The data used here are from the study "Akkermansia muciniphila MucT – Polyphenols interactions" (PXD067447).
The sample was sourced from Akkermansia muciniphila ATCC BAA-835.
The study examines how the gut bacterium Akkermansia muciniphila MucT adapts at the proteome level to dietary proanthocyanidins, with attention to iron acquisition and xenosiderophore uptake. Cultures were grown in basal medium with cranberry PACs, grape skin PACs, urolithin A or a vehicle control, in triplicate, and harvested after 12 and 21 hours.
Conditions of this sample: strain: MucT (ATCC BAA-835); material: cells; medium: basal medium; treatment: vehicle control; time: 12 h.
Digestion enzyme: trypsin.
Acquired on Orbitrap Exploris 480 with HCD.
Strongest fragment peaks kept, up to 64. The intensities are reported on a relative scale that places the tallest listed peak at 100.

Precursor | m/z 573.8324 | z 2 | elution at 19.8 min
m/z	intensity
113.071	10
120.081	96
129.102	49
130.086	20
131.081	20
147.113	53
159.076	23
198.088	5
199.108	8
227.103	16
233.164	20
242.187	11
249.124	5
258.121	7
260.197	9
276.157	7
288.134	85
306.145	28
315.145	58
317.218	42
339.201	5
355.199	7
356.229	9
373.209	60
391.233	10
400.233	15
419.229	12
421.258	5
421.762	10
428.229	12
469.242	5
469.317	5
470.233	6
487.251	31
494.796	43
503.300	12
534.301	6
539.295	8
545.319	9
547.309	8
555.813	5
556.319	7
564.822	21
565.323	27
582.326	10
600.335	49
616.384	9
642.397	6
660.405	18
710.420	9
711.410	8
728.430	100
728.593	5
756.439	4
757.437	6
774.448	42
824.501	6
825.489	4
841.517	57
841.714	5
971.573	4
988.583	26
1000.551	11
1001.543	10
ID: GTFIKLNPEK
Confidence: very high
Also possible: none close
Modified residues: none
Molecular formula: C53H87N13O15
Precursor error: +5.0 ppm
Intensity explained: 77%
Backbone bonds with an ion: 9 of 9
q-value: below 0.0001
From protein: Phosphoenolpyruvate carboxykinase [GTP] (pckG, B2URF0)
Protein's organism: Akkermansia muciniphila
Precursor neutral mass: 1145.650 Da
Labelled peaks: 728.430 [y6], 120.081 [Imm-F], 288.134 [b3-H2O], 373.209 [y3], 841.517 [y7], 147.113 [y1], 600.335 [y5], 129.102 [y1-H2O], 494.796 [y8++], 774.448 [b7], 487.251 [y4], 306.145 [b3], 565.323 [parent-H2O++ isotope], 988.583 [y8], 159.076 [b2], 564.822 [parent-H2O++], 131.081 [a2], 130.086 [y1-NH3], 660.405 [b6], 227.103 [internal PE], 419.229 [b4], 1000.551 [b9], 242.187 [internal IK], 391.233 [a4], 582.326 [y5-H2O], 545.319 [y9++], 356.229 [internal KLN], 710.420 [y6-H2O], 711.410 [y6-NH3], 199.108 [internal PE-CO], 276.157 [y2], 355.199 [y3-H2O], 642.397 [b6-H2O], 469.242 [y4-H2O], 469.317 [internal IKLN], 421.258 [y7++], 249.124 [internal TF], 756.439 [b7-H2O]